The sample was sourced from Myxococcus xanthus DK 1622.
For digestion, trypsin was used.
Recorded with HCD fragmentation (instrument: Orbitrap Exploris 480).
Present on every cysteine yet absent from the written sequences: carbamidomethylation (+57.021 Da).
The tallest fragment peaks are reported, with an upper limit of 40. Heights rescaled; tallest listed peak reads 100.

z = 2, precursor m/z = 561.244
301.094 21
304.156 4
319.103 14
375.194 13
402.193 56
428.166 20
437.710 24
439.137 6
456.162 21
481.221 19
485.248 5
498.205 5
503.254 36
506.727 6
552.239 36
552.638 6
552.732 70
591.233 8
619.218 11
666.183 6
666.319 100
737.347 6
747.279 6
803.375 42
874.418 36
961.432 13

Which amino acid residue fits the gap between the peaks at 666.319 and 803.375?
The match is histidine (H): gap 137.056, residue mass 137.059.

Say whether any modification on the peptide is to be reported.
Modifications to report: none.

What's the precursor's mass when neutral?
1120.473 Da, calculated as (m/z − 1.00728) × 2.

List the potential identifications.
CSAHYQAER
Confidence: 99%
Alternative assignments: none

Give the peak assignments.
301.094: b3-H2O, 304.156: y2, 319.103: b3, 375.194: y3, 402.193: y6^2, 428.166: a4, 437.710: y7^2, 456.162: b4, 481.221: y8^2, 485.248: y4-H2O, 503.254: y4, 552.239: p-H2O^2, 552.732: p-NH3^2, 619.218: b5, 666.319: y5, 747.279: b6, 803.375: y6, 874.418: y7, 961.432: y8

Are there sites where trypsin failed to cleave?
The peptide contains none.

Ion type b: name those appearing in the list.
b3, b4, b5 and b6.